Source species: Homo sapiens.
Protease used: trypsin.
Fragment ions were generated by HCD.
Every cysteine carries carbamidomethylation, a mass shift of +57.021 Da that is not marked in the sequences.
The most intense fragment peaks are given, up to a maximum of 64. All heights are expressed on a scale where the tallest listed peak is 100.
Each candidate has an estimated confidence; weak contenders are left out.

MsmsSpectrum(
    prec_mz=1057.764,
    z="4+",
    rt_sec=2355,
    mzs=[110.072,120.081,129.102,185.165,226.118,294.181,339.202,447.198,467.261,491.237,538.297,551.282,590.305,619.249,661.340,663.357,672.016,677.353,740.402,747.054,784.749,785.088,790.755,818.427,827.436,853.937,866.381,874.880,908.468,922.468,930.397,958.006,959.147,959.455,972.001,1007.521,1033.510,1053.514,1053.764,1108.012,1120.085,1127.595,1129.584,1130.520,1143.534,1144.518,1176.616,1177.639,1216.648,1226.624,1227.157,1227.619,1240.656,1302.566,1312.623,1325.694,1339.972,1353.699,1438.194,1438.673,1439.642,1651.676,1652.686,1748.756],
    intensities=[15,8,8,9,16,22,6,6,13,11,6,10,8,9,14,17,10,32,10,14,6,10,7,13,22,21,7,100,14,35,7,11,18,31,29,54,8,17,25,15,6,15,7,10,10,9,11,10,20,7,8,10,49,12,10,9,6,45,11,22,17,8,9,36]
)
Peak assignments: [(294.181, "y2"), (551.282, "y4"), (1130.520, "y8"), (1302.566, "y10"), (1439.642, "y11"), (1651.676, "y13"), (1748.756, "y14"), (874.880, "y14^2"), (1108.012, "y18^2"), (1143.534, "y19^2"), (1438.194, "y26^2"), (740.402, "b7"), (1216.648, "b13"), (1353.699, "b14"), (677.353, "b14^2"), (818.427, "b18^2"), (853.937, "b19^2"), (922.468, "b20^2"), (972.001, "b21^2"), (1007.521, "b22^2"), (672.016, "b22^3"), (1120.085, "b24^2"), (747.054, "b24^3"), (1176.616, "b25^2"), (784.749, "b25^3"), (1240.656, "b26^2"), (827.436, "b26^3"), (1033.510, "b32^3"), (129.102, "y1-H2O"), (866.381, "y14-NH3^2"), (930.397, "y15-NH3^2"), (1127.595, "b12-H2O"), (185.165, "a2"), (1053.514, "p-NH3^4"), (226.118, "internal PQ"), (339.202, "internal PQL"), (447.198, "internal PPDH"), (467.261, "internal PQLQ"), (491.237, "internal PGGAAH"), (619.249, "internal PPDHGD"), (110.072, "imm. H"), (120.081, "imm. F"), (785.088, "b25^3 iso1"), (1053.764, "p-NH3^4 iso1"), (1652.686, "y13 iso1")]
Likeliest peptide: VLGGQERPGPGPAHPGGAAHVAPQLQPPDHGDWTYEEQFK
P(correct): 0.90
PTMs: none
Molecular formula: C189H275N55O57
Cleavages seen: 17 of 39
Species: Homo sapiens
Precursor neutral mass: 4227.027 Da
Residues the ladder does not order: V1-R7, P8-A13, P15-A18, P23-Q24, P28-D29, G31-D32, W33-E36, E37-Q38, F39-K40